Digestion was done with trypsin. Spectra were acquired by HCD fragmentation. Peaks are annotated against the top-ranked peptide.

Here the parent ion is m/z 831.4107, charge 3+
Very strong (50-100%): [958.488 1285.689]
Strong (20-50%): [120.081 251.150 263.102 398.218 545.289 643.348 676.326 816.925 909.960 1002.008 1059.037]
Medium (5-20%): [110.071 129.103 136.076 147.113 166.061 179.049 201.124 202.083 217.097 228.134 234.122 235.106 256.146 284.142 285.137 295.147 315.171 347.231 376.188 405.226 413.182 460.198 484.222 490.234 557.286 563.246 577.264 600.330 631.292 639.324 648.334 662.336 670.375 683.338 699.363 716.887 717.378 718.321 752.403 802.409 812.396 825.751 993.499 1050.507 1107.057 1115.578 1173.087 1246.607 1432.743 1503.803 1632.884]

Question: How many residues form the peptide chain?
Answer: Length: 21 residues.

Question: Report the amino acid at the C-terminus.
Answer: Lysine [K].

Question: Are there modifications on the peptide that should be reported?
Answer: No.

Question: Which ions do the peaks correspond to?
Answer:
m/z 147.113: y1
m/z 347.231: y3
m/z 670.375: y6
m/z 1285.689: y11
m/z 643.348: y11++
m/z 1432.743: y12
m/z 716.887: y12++
m/z 1503.803: y13
m/z 752.403: y13++
m/z 816.925: y14++
m/z 909.960: y15++
m/z 958.488: y16++
m/z 1002.008: y17++
m/z 1059.037: y18++
m/z 1115.578: y19++
m/z 1173.087: y20++
m/z 263.102: b2
m/z 376.188: b3
m/z 490.234: b4
m/z 577.264: b5
m/z 129.103: y1-H2O
m/z 993.499: y17-NH3++
m/z 1050.507: y18-NH3++
m/z 1107.057: y19-NH3++
m/z 235.106: a2
m/z 825.751: p-NH3+++
m/z 201.124: SL internal
m/z 202.083: NS internal
m/z 228.134: LN internal
m/z 256.146: PW-CO internal
m/z 284.142: PW internal
m/z 413.182: PWE internal
m/z 484.222: PWEA internal
m/z 545.289: YRQP internal
m/z 631.292: PWEAF internal
m/z 120.081: imm. F
m/z 136.076: imm. Y

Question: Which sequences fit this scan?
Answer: FDLNSPWEAFPAYRQPPESLK, 0.99

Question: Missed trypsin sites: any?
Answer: 1 (after R14).

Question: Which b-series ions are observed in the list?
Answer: b2, b3, b4 and b5.

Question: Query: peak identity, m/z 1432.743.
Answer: m/z 1432.743 is identified as y12, representing the last 12 residues (FPAYRQPPESLK), charge 1+.